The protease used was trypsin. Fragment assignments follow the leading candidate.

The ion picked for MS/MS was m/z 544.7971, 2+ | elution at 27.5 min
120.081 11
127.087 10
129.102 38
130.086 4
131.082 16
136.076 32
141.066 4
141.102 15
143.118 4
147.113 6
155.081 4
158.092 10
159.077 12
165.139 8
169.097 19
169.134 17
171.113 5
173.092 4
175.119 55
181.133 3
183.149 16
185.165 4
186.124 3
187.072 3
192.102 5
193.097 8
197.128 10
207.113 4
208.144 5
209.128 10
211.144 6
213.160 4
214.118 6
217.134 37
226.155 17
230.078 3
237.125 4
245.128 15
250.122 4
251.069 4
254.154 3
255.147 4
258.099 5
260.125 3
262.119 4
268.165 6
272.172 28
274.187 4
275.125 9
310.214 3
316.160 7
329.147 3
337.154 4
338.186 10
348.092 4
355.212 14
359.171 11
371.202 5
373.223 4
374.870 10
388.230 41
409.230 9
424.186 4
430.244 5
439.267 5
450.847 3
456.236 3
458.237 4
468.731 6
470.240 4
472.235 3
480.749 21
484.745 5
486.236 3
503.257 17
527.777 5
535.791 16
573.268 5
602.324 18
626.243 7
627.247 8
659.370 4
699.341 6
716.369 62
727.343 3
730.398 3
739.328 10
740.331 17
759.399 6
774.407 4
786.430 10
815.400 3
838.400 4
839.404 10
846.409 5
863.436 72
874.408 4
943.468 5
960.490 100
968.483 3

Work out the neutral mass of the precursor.
1087.580 Da. Working: subtract the proton mass 1.00728 from the m/z, then multiply by 2.

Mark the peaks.
y1 +R at 175.119, y2 +V at 274.187, y3 +N at 388.230, y4 +D at 503.257, y5 +V at 602.324, y6 +N at 716.369, y7 +F at 863.436, y8 +P at 960.490, y8²⁺ at 480.749, b2 +KP at 226.155, b3 +F at 373.223, b7 at 815.400, y1-NH3 at 158.092, y3-NH3 at 371.202, y6-NH3 at 699.341, y7-NH3 at 846.409, y8-NH3 at 943.468, y8-NH3²⁺ at 472.235, b2-H2O at 208.144, b2-NH3 at 209.128, b3-H2O at 355.212, b4-NH3 at 470.240, p-H2O²⁺ at 535.791, int NV-CO at 186.124, int NV at 214.118, int PF-CO at 217.134, int DN at 230.078, int PF at 245.128, int FN at 262.119, int NVD at 329.147, int PFN at 359.171, int PFNV at 458.237, int PFNVD at 573.268, immonium F at 120.081

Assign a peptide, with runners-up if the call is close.
KPFNVDNVR (99%)